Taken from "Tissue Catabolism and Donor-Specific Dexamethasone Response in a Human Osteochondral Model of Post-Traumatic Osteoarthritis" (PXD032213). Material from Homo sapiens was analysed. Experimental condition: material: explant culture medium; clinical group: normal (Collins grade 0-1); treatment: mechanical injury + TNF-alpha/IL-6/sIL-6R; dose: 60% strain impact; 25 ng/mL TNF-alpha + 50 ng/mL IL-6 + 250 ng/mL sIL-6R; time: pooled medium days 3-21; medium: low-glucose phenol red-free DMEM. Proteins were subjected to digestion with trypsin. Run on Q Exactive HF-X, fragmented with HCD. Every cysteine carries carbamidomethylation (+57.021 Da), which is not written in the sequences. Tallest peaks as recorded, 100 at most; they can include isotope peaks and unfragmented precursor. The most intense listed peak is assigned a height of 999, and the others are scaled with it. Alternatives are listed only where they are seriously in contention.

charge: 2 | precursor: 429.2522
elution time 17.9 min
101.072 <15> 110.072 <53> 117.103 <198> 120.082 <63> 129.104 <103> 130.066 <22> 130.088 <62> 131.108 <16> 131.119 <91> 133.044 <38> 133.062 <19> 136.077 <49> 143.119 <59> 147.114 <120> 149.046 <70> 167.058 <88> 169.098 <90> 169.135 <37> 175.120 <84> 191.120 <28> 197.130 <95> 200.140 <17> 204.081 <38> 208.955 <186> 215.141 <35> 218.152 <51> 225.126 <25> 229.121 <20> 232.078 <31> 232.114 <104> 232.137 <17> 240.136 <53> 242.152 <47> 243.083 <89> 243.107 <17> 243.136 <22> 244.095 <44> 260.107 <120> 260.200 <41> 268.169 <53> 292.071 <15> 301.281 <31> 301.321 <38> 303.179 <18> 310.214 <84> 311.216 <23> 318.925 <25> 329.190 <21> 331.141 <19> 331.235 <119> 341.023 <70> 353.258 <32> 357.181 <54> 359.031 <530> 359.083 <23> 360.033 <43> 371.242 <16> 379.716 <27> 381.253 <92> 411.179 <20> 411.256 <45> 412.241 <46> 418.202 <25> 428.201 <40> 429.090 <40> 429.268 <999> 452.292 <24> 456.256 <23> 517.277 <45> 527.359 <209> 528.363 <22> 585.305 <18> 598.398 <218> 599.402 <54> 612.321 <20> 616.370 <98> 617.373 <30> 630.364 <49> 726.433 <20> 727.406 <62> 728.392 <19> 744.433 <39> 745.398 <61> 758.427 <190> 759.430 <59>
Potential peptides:
* VCAPVLAK (confident, 99%)
Modified residues: only the fixed ones
Error: +6.7 ppm
Intensity explained: 30%
Bond coverage: 6 of 7
Protein match: Collagen alpha-3(VI) chain (COL6A3, P12111)
Precursor neutral mass: 856.490 Da
Ions assigned: y6 = 598.398, y5 = 527.359, y7 = 758.427, y1 = 147.114, b2 = 260.107, y3 = 331.235, a2 = 232.114, y1-H2O = 129.104, APVL internal = 381.253, PVL internal = 310.214, y1-NH3 = 130.088, y7 iso1 = 759.430, y6 iso1 = 599.402, APV internal = 268.169, y2 = 218.152, CAPV internal = 428.201, imm. C(cam) = 133.044, y7++ = 379.716, PVL internal iso1 = 311.216, y5 iso1 = 528.363, b3 = 331.141, y2-H2O = 200.140